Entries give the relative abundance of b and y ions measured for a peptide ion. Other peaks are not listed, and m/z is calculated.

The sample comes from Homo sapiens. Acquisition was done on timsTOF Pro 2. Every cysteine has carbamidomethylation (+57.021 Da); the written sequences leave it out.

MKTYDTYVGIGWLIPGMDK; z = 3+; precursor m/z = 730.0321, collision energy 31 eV
393.180 44 y3
450.202 16 y4
452.199 31 b7 2+
480.255 29 y8 2+
524.254 36 b4
530.244 16 b9 2+
547.254 100 y5
615.297 8 b11 2+
639.281 15 b5
660.339 52 y6
708.337 18 b12 2+
740.328 23 b6
764.879 24 b13 2+
773.423 44 y7
775.408 21 y14 2+
903.392 7 b7
959.502 18 y8
1002.460 7 b8
1016.523 37 y9
1059.482 36 b9
1172.566 14 b10
1186.629 7 y11
1229.587 40 b11

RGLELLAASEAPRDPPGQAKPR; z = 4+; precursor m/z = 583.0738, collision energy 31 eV
272.172 5 y2
327.214 19 b3
328.696 25 y6 2+
341.716 23 b6 2+
377.235 13 b7 2+
425.748 21 y8 2+
456.257 10 b4
456.269 4 b9 2+
471.304 4 y4
483.262 26 y9 2+
556.309 9 b11 2+
569.341 100 b5
599.362 10 y5
609.839 27 y11 2+
645.357 10 y12 2+
656.384 18 y6
682.425 18 b6
709.879 17 y13 2+
740.399 24 b14 2+
753.395 26 y14 2+
753.437 5 y7
753.462 4 b7
788.913 20 y15 2+
788.926 19 b15 2+
824.432 18 y16 2+
824.499 17 b8
850.489 20 y8
865.963 20 b17 2+
965.511 4 b19 2+
965.516 10 y9

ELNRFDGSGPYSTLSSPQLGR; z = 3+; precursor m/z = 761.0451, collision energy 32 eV
488.728 43 b9 2+
523.285 26 y10 2+
537.254 34 b10 2+
570.336 95 y5
618.786 48 b11 2+
653.344 49 y12 2+
657.368 44 y6
662.302 40 b12 2+
681.854 25 y13 2+
712.826 23 b13 2+
725.370 25 y14 2+
744.400 100 y7
775.373 36 b6
812.884 45 b15 2+
857.484 36 y8
919.427 40 b8
958.532 50 y9
976.448 21 b9
1045.564 36 y10
1208.627 21 y11
1236.564 23 b11
1323.596 60 b12

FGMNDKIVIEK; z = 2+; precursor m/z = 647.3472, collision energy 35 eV
205.097 100 b2
276.155 16 y2
389.239 32 y3
488.308 16 y4
565.208 79 b5
601.392 37 y5
693.302 93 b6
729.487 19 y6
806.387 16 b7
844.514 15 y7
905.455 69 b8
958.557 15 y8
1147.582 15 b10